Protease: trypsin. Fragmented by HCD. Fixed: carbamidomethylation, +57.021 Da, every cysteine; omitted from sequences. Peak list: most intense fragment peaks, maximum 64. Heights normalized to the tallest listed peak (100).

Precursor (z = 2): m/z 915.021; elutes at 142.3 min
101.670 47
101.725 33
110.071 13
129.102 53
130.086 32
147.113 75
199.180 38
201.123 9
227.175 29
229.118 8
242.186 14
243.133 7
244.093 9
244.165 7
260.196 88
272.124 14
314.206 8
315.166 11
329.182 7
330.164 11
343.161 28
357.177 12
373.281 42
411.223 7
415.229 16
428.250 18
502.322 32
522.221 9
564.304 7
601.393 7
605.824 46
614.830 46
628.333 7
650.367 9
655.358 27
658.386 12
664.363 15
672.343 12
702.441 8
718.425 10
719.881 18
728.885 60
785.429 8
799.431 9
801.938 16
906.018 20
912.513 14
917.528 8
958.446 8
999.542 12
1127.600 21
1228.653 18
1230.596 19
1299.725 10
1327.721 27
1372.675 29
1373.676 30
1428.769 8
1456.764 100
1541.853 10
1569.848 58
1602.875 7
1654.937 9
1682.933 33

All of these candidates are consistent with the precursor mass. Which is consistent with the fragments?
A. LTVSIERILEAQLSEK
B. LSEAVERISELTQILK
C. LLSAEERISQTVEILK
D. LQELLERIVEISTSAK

C, that is, LLSAEERISQTVEILK. Number of matched b and y ions: 3 for A, 10 for B, 26 for C and 2 for D.

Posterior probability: 98%
Assignments: 147.11 = y1 +K, 260.20 = y2 +L, 373.28 = y3 +I, 502.32 = y4 +E, 601.39 = y5 +V, 702.44 = y6 +T, 917.53 = y8 +SQ, 658.39 = y11^2 +ERI, 1602.88 = y14 +SAE, 801.94 = y14^2, 227.18 = b2 +LL, 314.21 = b3 +S, 799.43 = b7, 912.51 = b8 +I, 999.54 = b9 +S, 1127.60 = b10 +Q, 564.30 = b10^2, 1228.65 = b11 +T, 614.83 = b11^2, 1327.72 = b12 +V, 664.36 = b12^2, 1456.76 = b13 +E, 728.89 = b13^2, 1569.85 = b14 +I, 785.43 = b14^2, 1682.93 = b15 +L, 129.10 = y1-H2O, 130.09 = y1-NH3, 242.19 = y2-H2O, 605.82 = b11-H2O^2, 655.36 = b12-H2O^2, 719.88 = b13-H2O^2, 199.18 = a2, 1299.73 = a12, 1428.77 = a13, 1541.85 = a14, 1654.94 = a15, 906.02 = parent-H2O^2, 201.12 = int. LS, 229.12 = int. VE, 243.13 = int. EI, 329.18 = int. ISQ, 330.16 = int. TVE